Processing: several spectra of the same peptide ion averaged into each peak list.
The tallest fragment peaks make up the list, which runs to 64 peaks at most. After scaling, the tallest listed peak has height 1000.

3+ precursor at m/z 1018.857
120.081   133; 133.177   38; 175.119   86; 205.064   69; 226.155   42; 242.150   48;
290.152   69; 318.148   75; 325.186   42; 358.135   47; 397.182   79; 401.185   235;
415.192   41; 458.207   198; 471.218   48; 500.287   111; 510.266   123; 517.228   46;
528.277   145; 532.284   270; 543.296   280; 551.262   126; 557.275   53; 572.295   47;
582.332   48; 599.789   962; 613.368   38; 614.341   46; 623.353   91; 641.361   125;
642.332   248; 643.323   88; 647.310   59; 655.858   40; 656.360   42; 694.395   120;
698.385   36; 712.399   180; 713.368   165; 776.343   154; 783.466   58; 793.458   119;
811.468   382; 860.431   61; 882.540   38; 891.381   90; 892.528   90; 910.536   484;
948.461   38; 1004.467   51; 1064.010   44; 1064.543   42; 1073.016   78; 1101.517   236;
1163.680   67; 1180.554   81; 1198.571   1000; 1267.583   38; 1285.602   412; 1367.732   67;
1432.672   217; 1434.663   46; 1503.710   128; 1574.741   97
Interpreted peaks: 120.081 immonium F; 175.119 y1; 205.064 internal-M[Oxidation]G; 242.150 internal-GIA; 290.152 internal-AAF; 318.148 internal-M[Oxidation]GI; 397.182 b6-H2O; 401.185 internal-PGVM[Oxidation]; 415.192 b6; 458.207 internal-PGVM[Oxidation]G; 500.287 a7; 510.266 b7-H2O; 528.277 b7; 532.284 y5; 551.262 y10^2+; 599.789 y11^2+; 613.368 a8; 623.353 b8-H2O; 641.361 b8; 647.310 y6; 694.395 b9-H2O; 712.399 b9; 783.466 a10; 793.458 b10-H2O; 811.468 b10; 882.540 a11; 891.381 y8; 892.528 b11-H2O; 910.536 b11; 1004.467 y9; 1064.010 y21-H2O^2+; 1073.016 y21^2+; 1101.517 y10; 1163.680 b14; 1180.554 y11-H2O; 1198.571 y11; 1267.583 y12-H2O; 1285.602 y12; 1367.732 b16; 1432.672 y13; 1503.710 y14; 1574.741 y15
First choice: SGVGGGILAVVPGVM[Oxidation]GIAAFSPPLDEDGNSVR
Probability: 99%
Not ruled out: n/a
Molecular formula: C133H216N36O44S
Theoretical neutral mass: 3053.5492 Da
Share of listed intensity explained: 81%
Protein's organism: Escherichia coli
Order not shown by the fragments: S1-G6, P12-V14, M15-G16, D25-E26, G28-V31

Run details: In terms of species, the sample is from Escherichia coli. Fragmentation method: HCD.